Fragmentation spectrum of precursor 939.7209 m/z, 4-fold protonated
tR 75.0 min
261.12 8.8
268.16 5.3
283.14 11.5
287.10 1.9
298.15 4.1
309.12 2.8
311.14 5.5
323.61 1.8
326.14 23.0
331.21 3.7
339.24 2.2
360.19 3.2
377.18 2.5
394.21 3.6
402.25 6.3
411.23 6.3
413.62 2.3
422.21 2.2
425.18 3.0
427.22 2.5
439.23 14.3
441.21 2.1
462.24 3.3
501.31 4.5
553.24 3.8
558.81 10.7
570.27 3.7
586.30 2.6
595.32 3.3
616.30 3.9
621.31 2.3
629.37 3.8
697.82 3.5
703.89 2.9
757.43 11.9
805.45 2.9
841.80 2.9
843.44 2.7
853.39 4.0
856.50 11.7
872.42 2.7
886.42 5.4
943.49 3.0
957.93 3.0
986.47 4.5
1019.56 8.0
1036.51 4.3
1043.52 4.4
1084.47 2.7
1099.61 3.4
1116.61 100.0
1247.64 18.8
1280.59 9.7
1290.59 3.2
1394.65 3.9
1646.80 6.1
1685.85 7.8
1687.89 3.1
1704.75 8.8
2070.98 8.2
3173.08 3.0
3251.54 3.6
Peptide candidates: {"YFNPVGAHPSGYIGEDPLGVPNNLMPYVQQVAVGR": "firm, 99%"}
PTMs: none
Elemental formula: C171H255N45O49S
Monoisotopic mass: 3754.8566 Da
Matched intensity: 74%
Backbone bonds with an ion: 17 of 34
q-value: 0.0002
Observed mass: 3754.854 Da
Order not shown by the fragments: Y1-F2, P4-V5, G6-H8, P9-Y12, I13-D16, P17-G19, P21-L24, V33-R35
Labelled peaks:
261.12 8.8 [internal PY]
268.16 5.3 [internal PLG]
283.14 11.5 [a2]
287.10 1.9 [unassigned]
298.15 4.1 [unassigned]
309.12 2.8 [unassigned]
311.14 5.5 [b2]
323.61 1.8 [unassigned]
326.14 23.0 [internal PNN]
331.21 3.7 [y3]
339.24 2.2 [unassigned]
360.19 3.2 [internal PYV]
377.18 2.5 [unassigned]
394.21 3.6 [unassigned]
402.25 6.3 [y4]
411.23 6.3 [unassigned]
413.62 2.3 [unassigned]
422.21 2.2 [unassigned]
425.18 3.0 [b3]
427.22 2.5 [unassigned]
439.23 14.3 [internal PNNL]
441.21 2.1 [unassigned]
462.24 3.3 [internal PVGAH]
501.31 4.5 [y5]
553.24 3.8 [unassigned]
558.81 10.7 [y10(2+)]
570.27 3.7 [internal PNNLM]
586.30 2.6 [unassigned]
595.32 3.3 [unassigned]
616.30 3.9 [internal PYVQQ]
621.31 2.3 [b5]
629.37 3.8 [y6]
697.82 3.5 [unassigned]
703.89 2.9 [unassigned]
757.43 11.9 [y7]
805.45 2.9 [unassigned]
841.80 2.9 [unassigned]
843.44 2.7 [y15(2+)]
853.39 4.0 [unassigned]
856.50 11.7 [y8]
872.42 2.7 [unassigned]
886.42 5.4 [b8]
943.49 3.0 [unassigned]
957.93 3.0 [unassigned]
986.47 4.5 [b19(2+)]
1019.56 8.0 [y9]
1036.51 4.3 [unassigned]
1043.52 4.4 [unassigned]
1084.47 2.7 [unassigned]
1099.61 3.4 [y10-17]
1116.61 100.0 [y10]
1247.64 18.8 [y11]
1280.59 9.7 [unassigned]
1290.59 3.2 [b12]
1394.65 3.9 [unassigned]
1646.80 6.1 [unassigned]
1685.85 7.8 [y15]
1687.89 3.1 [unassigned]
1704.75 8.8 [b16]
2070.98 8.2 [b20]
3173.08 3.0 [unassigned]
3251.54 3.6 [unassigned]

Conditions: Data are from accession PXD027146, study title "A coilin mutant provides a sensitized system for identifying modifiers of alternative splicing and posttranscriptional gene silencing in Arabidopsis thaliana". Species sampled: Arabidopsis thaliana. Immunoprecipitation-mass spectrometry was used to find proteins that interact with coilin in Arabidopsis. Transgenic seedlings expressing epitope-tagged coilin (coilin-FLAG, FLAG-coilin or coilin-mRed) were used as bait, with anti-FLAG or RFP-trap pull-downs. Recorded for this sample: strain: Col-0; material: seedlings; time: 2 weeks old. Protein cleavage by trypsin. Mass spectrometer Q Exactive, fragmentation HCD.